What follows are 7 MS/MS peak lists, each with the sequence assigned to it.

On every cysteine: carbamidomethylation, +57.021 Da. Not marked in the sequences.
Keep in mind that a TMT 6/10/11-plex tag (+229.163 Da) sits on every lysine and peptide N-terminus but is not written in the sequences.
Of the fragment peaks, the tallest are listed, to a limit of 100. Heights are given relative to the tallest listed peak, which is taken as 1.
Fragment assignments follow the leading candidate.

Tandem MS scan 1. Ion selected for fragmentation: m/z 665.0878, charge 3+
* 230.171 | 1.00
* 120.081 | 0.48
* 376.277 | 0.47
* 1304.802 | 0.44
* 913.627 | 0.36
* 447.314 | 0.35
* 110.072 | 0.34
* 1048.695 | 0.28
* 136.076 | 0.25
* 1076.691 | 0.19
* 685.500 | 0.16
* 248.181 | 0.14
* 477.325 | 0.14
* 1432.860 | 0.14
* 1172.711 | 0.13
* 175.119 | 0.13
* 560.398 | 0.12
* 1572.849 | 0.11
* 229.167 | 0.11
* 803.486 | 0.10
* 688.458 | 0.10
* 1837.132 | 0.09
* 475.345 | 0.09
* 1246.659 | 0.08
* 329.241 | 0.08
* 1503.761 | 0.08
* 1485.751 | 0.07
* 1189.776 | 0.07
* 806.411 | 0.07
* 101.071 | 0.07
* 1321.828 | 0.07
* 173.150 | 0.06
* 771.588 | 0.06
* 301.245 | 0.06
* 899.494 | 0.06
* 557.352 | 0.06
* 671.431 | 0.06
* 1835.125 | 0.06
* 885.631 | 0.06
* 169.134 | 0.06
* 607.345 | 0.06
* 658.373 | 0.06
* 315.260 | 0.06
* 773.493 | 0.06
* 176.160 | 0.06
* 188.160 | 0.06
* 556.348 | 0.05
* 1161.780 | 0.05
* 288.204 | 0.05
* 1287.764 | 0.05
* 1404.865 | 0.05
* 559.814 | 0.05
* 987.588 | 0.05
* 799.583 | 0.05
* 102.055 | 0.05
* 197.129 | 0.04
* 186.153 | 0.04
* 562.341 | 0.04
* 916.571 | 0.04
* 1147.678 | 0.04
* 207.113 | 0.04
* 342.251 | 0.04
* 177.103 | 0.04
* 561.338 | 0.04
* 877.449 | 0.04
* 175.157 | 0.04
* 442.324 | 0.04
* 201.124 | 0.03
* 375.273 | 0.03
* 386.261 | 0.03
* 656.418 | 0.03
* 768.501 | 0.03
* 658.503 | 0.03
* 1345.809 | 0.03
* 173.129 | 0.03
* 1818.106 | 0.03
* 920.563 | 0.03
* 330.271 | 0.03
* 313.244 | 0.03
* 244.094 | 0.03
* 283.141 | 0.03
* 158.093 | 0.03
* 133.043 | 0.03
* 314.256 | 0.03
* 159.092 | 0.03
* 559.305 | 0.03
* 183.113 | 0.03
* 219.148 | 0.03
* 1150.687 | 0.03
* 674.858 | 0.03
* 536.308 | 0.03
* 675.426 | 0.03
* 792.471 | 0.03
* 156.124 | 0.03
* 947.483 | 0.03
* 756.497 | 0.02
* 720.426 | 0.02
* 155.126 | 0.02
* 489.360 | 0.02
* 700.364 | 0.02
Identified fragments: y1 +K (376.277), y2 +A (447.314), y3 +I (560.398), y4 +Q (688.458), y5 +D (803.486), y6 +L (916.571), b1 +V (329.241), b3 +KL (799.583), b4 +N (913.627), b5 +Y (1076.691), b6 +L (1189.776), b7 +D (1304.802), b8 +Q (1432.860), y4-NH3 (671.431), b7-NH3 (1287.764), a1 (301.245), a2 (658.503), a3 (771.588), a4 (885.631), a5 (1048.695), a6 (1161.780), a8 (1404.865), Imm-Q (101.071), Imm-Y (136.076), cleaved tag (230.171)
Top hit: VKLNYLDQIAK with an M+1 precursor (prob. 0.99)
Elemental formula: C84[13C]12H161N18[15N]3O23
Measured neutral mass: 1992.242 Da (M+1 peak)

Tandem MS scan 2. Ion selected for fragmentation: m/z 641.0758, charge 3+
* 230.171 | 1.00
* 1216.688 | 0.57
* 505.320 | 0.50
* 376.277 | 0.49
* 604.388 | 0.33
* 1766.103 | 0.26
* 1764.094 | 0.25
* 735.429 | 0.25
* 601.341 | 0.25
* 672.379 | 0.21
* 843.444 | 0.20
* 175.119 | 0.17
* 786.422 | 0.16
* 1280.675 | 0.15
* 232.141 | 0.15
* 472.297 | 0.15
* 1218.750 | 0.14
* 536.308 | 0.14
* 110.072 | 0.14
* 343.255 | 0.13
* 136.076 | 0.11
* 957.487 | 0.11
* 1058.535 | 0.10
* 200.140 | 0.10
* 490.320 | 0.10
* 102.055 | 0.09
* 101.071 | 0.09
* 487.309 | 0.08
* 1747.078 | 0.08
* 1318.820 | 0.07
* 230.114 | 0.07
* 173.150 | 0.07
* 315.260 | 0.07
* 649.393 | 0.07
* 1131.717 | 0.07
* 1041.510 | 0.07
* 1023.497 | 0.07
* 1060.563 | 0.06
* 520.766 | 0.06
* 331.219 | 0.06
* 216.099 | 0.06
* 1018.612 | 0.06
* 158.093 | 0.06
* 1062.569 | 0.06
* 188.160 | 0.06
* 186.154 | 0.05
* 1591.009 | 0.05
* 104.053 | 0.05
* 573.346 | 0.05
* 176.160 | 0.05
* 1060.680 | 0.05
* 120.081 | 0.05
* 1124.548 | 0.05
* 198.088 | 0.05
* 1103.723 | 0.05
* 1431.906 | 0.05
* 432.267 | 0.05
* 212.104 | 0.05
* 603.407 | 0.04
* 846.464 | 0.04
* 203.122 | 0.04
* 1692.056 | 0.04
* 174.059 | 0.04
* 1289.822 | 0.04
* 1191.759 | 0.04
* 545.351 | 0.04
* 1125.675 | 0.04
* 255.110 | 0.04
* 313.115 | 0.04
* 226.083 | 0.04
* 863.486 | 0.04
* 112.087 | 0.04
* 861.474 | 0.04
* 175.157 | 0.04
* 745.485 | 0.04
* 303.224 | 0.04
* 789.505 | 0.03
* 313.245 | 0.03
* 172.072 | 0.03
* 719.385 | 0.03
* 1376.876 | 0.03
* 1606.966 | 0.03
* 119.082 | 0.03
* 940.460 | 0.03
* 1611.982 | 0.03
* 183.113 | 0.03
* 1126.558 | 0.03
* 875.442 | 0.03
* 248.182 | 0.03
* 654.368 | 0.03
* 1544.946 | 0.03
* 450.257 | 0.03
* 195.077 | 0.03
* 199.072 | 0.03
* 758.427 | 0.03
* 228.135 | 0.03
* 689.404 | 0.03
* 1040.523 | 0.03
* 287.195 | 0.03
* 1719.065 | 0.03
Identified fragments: y1 +K (376.277), y2 +N (490.320), y3 +L (603.407), y5 +SV (789.505), y8 +TGA (1018.612), b1 +T (331.219), b2 +T (432.267), b3 +I (545.351), b6 +KTG (1060.680), b7 +A (1131.717), b8 +S (1218.750), b11 +VLN (1544.946), a1 (303.224), a7 (1103.723), cleaved tag (230.171)
Top hit: TTIKTGASVLNK with an M+1 precursor (prob. 0.90)
Elemental formula: C77[13C]12H157N18[15N]3O24
Species: Homo sapiens
Measured neutral mass: 1920.206 Da (M+1 peak)

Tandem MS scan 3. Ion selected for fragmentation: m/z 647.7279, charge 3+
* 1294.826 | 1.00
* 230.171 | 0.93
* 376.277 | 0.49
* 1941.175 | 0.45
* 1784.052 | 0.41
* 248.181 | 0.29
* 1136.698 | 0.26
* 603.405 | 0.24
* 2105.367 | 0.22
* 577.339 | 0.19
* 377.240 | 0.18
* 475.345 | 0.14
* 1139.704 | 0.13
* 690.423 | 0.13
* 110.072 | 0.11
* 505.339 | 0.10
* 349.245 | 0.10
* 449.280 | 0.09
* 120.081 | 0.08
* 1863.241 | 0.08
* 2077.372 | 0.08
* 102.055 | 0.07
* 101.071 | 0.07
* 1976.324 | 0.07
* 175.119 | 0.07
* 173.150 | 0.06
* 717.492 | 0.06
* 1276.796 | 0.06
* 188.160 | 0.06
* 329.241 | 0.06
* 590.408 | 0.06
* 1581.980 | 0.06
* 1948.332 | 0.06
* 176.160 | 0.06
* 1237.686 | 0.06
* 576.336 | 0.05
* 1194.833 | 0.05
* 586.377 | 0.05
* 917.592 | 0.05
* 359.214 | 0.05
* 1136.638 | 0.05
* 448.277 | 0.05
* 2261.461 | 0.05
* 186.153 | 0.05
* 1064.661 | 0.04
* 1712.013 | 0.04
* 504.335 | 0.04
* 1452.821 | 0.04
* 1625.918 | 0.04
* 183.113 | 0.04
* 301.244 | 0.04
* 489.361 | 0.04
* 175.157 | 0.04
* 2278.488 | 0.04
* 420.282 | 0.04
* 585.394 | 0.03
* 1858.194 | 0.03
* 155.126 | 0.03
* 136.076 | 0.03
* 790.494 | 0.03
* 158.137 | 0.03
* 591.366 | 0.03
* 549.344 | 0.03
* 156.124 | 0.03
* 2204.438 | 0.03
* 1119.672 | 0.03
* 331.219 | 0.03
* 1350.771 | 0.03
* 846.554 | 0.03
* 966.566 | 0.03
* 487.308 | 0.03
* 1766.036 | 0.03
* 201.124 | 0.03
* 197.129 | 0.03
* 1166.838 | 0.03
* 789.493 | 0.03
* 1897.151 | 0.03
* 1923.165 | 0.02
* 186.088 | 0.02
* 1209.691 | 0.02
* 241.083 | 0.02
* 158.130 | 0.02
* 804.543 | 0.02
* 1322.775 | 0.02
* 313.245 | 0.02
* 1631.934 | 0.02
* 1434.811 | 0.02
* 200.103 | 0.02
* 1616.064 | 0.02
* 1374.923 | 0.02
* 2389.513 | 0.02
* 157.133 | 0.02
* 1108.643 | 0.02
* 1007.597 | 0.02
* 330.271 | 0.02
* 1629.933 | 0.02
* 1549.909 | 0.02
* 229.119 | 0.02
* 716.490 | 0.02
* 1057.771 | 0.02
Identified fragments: y1 +K (376.277), y2 +L (489.361), y3 +T (590.408), y5 +TI (804.543), y10 (1581.980), b1 +E (359.214), b5 (1007.597), b6 +E (1136.638), b7 +T (1237.686), b8 +I (1350.771), a1 (331.219), a6 (1108.643), a7 (1209.691), a8 (1322.775), Imm-E (102.055), Imm-F (120.081), cleaved tag (230.171)
Top hit: EGSFKETITLK with an M+1 precursor (prob. 0.85); alternatively something else (prob. 0.15)
Elemental formula: C80[13C]12H153N16[15N]3O25
Species: Homo sapiens
Measured neutral mass: 1940.162 Da (M+1 peak)

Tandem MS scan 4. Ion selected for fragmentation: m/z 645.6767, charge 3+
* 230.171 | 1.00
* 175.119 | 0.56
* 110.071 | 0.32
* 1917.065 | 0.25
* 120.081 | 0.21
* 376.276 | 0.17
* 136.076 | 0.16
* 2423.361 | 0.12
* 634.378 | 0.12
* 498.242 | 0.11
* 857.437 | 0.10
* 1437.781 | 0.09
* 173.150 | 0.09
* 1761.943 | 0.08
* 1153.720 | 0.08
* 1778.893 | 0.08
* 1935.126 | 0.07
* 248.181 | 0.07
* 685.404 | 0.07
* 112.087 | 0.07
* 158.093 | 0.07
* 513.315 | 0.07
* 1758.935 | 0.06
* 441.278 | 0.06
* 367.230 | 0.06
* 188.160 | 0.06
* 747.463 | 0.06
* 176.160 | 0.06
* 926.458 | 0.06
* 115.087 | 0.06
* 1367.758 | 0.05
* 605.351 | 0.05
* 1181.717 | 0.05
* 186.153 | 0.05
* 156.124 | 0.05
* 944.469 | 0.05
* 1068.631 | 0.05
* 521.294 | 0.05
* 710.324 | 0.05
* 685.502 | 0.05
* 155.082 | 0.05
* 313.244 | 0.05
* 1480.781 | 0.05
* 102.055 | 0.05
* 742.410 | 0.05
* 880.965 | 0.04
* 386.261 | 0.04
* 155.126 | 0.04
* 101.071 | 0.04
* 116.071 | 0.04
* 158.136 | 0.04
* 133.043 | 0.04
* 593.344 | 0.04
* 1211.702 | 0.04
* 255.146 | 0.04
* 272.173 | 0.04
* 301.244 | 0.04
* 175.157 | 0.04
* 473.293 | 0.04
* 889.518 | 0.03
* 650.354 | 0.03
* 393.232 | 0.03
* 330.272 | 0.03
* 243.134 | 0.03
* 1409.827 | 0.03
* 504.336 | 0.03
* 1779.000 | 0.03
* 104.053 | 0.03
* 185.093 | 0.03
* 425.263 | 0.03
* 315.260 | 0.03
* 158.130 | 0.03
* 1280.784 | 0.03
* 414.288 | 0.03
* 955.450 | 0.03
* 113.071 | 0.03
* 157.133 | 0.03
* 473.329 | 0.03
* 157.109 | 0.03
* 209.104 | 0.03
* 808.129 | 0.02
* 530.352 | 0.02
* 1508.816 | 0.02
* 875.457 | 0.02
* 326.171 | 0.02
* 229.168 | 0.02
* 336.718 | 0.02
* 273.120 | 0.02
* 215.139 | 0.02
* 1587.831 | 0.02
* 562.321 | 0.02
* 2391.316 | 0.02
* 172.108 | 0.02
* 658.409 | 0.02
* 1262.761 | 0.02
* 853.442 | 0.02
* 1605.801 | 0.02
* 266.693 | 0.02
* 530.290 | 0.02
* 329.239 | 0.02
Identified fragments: y1 +R (175.119), y4 +AHD (498.242), y6 +PD (710.324), b1 +Y (393.232), b3 +AG (521.294), b4 +L (634.378), b5 +L (747.463), y1-H2O (157.109), y1-NH3 (158.093), y2-NH3 (273.120), Imm-H (110.071), Imm-R-NH3 (112.087), Imm-F (120.081), Imm-Y (136.076), cleaved tag (230.171)
Top hit: YAGLLFSSRPDAHDR with an M+1 precursor (prob. 0.99)
Elemental formula: C83[13C]4H133N24[15N]O25
Species: Homo sapiens
Measured neutral mass: 1934.008 Da (M+1 peak)

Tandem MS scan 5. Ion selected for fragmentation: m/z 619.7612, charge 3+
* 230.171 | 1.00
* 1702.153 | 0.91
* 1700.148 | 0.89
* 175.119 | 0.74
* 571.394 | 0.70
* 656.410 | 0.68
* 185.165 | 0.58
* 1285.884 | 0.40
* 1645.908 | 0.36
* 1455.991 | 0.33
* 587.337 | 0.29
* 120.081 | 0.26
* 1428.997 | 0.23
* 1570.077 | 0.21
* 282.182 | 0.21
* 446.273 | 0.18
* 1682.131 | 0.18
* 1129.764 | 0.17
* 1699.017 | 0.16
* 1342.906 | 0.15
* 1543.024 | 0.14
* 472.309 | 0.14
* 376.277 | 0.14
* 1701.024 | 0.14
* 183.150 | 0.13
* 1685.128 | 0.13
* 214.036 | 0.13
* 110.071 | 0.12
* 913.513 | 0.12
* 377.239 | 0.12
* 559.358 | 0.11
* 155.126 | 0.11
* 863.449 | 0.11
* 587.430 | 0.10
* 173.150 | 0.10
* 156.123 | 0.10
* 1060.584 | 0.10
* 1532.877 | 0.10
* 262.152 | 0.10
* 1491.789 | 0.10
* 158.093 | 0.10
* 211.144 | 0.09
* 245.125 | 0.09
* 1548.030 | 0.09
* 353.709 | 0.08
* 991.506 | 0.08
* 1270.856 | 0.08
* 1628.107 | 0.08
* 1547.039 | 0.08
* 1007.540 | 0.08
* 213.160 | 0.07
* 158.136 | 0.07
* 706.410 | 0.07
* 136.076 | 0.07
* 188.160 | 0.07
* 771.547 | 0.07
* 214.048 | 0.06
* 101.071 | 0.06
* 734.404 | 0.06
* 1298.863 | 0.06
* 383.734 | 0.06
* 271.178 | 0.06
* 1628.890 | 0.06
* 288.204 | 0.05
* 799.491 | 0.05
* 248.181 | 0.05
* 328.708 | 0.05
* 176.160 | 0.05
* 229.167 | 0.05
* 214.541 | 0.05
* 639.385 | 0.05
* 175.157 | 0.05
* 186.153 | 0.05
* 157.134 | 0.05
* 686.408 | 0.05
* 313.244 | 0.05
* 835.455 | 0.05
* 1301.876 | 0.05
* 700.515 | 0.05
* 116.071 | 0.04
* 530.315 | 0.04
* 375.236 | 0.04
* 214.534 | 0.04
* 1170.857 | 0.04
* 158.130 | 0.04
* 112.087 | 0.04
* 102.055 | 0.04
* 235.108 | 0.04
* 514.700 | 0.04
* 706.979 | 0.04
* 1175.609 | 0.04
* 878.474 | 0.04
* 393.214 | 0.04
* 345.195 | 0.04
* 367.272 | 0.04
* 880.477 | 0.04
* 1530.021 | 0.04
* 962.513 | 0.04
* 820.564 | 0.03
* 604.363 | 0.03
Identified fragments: y1 +R (175.119), y2 +I (288.204), y5 +GLI (571.394), b1 +K (587.430), b2 +L (700.515), b4 +IK (1170.857), b5 +D (1285.884), b6 +G (1342.906), b7 +L (1455.991), y1-NH3 (158.093), y2-NH3 (271.178), internal KDG (530.315), Imm-R-NH3 (112.087), cleaved tag (230.171)
Top hit: KLIKDGLIIR with an M+1 precursor (prob. 0.99)
Elemental formula: C78[13C]12H161N18[15N]3O19
Species: Homo sapiens
Measured neutral mass: 1856.262 Da (M+1 peak)

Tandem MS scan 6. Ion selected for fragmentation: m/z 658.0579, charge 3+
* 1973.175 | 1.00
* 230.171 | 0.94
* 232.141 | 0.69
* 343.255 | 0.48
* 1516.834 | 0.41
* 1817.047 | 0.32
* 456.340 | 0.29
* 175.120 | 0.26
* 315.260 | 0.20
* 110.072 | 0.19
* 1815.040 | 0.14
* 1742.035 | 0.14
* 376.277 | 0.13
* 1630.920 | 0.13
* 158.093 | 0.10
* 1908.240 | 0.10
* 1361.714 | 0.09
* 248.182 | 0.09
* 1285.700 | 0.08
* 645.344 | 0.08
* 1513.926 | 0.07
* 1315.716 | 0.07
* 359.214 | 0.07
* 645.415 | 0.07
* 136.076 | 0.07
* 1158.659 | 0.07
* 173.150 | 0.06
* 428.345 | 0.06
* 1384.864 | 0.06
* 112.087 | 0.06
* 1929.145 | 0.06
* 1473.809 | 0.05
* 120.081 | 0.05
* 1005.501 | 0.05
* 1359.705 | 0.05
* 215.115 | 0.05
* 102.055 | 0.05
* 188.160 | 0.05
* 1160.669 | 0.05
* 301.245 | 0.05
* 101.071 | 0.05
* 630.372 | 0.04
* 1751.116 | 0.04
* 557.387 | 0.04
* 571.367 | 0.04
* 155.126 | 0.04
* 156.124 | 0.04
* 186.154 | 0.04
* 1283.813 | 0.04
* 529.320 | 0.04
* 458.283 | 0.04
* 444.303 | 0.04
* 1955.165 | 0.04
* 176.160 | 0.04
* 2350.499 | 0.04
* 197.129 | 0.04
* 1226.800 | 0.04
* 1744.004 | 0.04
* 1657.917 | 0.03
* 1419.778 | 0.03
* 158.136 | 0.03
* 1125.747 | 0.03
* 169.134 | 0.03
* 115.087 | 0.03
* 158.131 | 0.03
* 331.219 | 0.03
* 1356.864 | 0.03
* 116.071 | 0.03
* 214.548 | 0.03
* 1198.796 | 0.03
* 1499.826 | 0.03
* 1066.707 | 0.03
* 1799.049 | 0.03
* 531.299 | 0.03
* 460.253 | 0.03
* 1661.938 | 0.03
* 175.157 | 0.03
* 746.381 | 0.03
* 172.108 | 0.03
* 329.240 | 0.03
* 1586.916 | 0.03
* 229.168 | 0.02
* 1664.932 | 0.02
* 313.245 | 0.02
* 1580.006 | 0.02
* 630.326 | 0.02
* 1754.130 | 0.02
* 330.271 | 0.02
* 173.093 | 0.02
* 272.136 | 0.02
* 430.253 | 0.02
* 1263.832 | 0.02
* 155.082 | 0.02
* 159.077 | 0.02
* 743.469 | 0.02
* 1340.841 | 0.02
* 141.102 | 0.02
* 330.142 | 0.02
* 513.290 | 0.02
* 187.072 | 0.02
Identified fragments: y1 +R (175.120), y2 +G (232.141), y4 +LN(+0.98) (460.253), y7 +GTQ (746.381), y10 +GTT (1005.501), y12 +GK (1419.778), y13 +P (1516.834), b1 +L (343.255), b2 +L (456.340), b7 (1125.747), b8 +T (1226.800), b9 +G (1283.813), b10 +T (1384.864), y1-NH3 (158.093), y2-NH3 (215.115), y3-NH3 (330.142), a1 (315.260), a2 (428.345), a8 (1198.796), a10 (1356.864), Imm-Q (101.071), Imm-R-NH3 (112.087), cleaved tag (230.171)
Top hit: LLPGKGTTGTQLN(+0.98)GR (prob. 0.99)
Elemental formula: C80[13C]8H152N22[15N]2O26
Species: Homo sapiens
Measured neutral mass: 1971.152 Da

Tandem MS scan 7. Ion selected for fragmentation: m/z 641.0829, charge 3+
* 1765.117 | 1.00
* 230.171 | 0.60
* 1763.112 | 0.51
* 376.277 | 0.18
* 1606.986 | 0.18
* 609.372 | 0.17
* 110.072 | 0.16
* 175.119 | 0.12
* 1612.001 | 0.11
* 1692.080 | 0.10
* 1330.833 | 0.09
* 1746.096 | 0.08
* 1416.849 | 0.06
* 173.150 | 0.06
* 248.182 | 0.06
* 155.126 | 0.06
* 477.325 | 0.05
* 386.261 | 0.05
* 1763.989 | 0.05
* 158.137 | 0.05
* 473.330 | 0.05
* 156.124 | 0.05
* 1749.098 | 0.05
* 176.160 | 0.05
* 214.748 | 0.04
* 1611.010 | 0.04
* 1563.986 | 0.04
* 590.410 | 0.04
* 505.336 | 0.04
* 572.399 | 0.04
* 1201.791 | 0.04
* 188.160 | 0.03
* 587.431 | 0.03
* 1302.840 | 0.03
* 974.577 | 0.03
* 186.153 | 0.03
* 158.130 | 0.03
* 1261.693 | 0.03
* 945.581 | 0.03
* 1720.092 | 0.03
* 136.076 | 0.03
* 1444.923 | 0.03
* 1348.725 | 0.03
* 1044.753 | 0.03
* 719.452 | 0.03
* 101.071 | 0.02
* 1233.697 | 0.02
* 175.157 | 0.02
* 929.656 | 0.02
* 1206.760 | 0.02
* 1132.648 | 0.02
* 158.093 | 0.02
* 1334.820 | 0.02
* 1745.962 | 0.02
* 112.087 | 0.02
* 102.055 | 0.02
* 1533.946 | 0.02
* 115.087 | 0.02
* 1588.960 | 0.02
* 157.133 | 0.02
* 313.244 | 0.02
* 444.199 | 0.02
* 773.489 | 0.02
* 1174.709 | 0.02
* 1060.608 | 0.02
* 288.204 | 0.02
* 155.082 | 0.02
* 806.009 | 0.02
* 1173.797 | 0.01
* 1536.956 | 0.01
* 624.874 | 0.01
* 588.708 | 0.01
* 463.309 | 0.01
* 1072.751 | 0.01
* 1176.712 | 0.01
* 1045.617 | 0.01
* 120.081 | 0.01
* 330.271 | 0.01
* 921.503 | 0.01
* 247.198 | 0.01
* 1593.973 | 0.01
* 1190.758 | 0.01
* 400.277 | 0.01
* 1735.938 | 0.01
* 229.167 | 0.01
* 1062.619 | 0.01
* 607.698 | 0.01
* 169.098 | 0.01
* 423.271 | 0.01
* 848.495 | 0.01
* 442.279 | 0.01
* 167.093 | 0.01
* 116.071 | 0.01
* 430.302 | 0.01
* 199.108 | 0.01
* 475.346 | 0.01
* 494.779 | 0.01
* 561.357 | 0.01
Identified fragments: y1 +K (376.277), y2 +T (477.325), y3 +I (590.410), y4 +E (719.452), y5 +E (848.495), b1 +K (587.431), b3 +QK (1072.751), b4 +E (1201.791), b5 +E (1330.833), y3-H2O (572.399), a3 (1044.753), a4 (1173.797), a5 (1302.840), Imm-Q (101.071), Imm-E (102.055), cleaved tag (230.171)
Top hit: KQKEEITK with an M+1 precursor (prob. 0.90)
Elemental formula: C75[13C]16H158N16[15N]4O23
Species: Homo sapiens
Measured neutral mass: 1920.227 Da (M+1 peak)

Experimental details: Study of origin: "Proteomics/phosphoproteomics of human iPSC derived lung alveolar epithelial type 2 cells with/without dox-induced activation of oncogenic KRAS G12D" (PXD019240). Species of origin: Homo sapiens. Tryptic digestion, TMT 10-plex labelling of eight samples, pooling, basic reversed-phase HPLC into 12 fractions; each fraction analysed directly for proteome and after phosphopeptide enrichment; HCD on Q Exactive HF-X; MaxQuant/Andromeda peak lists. Proteins were subjected to digestion with trypsin. Tandem mass spectra were obtained on Q Exactive HF-X. Peaks come from MaxQuant's processed lists, in which most multiply charged fragments are given as 1+.